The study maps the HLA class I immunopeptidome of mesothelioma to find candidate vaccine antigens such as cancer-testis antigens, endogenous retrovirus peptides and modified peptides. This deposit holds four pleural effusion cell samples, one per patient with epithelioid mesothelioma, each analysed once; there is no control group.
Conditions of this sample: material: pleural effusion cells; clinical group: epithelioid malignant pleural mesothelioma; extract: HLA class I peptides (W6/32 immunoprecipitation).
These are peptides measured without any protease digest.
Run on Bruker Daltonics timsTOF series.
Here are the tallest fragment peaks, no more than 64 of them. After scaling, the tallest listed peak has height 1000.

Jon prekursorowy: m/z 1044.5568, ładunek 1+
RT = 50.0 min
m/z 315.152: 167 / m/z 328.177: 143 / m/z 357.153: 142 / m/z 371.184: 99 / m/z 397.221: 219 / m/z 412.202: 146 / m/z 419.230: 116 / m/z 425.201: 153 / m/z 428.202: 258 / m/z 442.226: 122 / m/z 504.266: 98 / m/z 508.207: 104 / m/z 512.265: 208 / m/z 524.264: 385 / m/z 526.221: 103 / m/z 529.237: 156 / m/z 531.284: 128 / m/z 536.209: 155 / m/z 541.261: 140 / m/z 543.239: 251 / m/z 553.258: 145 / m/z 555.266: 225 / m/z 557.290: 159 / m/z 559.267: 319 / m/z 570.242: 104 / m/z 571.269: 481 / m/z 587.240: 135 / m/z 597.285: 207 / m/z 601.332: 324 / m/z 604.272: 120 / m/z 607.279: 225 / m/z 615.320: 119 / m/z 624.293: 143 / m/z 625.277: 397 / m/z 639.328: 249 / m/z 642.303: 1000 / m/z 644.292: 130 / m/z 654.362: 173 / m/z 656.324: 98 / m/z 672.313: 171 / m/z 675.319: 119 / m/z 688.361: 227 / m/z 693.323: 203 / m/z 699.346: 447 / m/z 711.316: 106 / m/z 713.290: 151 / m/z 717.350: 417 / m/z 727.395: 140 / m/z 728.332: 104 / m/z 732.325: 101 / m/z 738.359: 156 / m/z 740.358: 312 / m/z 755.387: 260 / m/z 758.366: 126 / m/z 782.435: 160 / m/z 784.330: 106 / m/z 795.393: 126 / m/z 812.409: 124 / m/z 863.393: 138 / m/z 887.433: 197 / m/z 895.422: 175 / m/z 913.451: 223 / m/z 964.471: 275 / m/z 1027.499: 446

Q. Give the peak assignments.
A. b6 at 642.303; b5 at 571.269; b6-17 at 625.277; b7 at 755.387; b9 at 913.451; b7-17 at 738.359; b5-18 at 553.258; b3 at 328.177; b6-18 at 624.293; a7 at 727.395; b8-17 at 795.393; b8 at 812.409; b4 at 442.226; internal-EAIG at 371.184

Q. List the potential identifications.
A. DVLNEAIGTL [very high]